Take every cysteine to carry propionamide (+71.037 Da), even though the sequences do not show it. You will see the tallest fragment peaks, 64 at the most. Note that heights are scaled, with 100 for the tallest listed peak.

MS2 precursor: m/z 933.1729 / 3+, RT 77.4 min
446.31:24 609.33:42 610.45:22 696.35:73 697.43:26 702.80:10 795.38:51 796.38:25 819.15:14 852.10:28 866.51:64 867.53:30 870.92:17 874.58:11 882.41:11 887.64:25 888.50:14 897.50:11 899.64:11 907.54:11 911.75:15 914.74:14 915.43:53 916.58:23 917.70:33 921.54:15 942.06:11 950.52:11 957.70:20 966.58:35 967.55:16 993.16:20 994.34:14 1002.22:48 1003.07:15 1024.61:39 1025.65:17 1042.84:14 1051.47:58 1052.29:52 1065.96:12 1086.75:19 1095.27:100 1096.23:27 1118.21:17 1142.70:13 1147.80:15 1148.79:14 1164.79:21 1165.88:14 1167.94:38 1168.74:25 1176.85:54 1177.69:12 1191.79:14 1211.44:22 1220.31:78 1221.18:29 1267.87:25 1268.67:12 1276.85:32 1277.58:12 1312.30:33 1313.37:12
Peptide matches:
1. ILDAAHLIAASDLVVEAASAAVSYSIAR (confidence 90%)
Modifications: none
Chemical formula: C124H205N33O40
Calculated monoisotopic mass: 2796.5022 Da
Precursor mass error: -1.9 ppm
Matched intensity: 57%
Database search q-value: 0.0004
Precursor neutral mass: 2796.497 Da
Ions assigned: 446.31 y4 | 609.33 y5 | 610.45 y5 M+1 | 696.35 y6 | 697.43 y6 M+1 | 795.38 y7 | 796.38 y7 M+1 | 852.10 b17++ | 866.51 y8 | 867.53 y8 M+1 | 887.64 b18++ | 957.70 b20-H2O++ | 966.58 b20++ | 993.16 b21-H2O++ | 1002.22 b21++ | 1024.61 y10 | 1025.65 y10 M+1 | 1051.47 b22++ | 1095.27 b23++ | 1176.85 b24++ | 1220.31 b25++ | 1267.87 b26-H2O++ | 1276.85 b26++ | 1312.30 b27++

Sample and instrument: Recorded for this sample: run type: fraction series; organism: Methanosaeta and Candidatus Velamenicoccus archaeovorus (enrichment culture); material: cells; medium: methanogenic medium with limonene as carbon source; extract: 10 000 S pellet (10kS cells); fraction: gel slice 04. Proteins were cut into peptides with trypsin. Peptides were fragmented with CID and the spectra were recorded on LTQ Orbitrap Velos. Fragment tolerance: 0.5 m/z.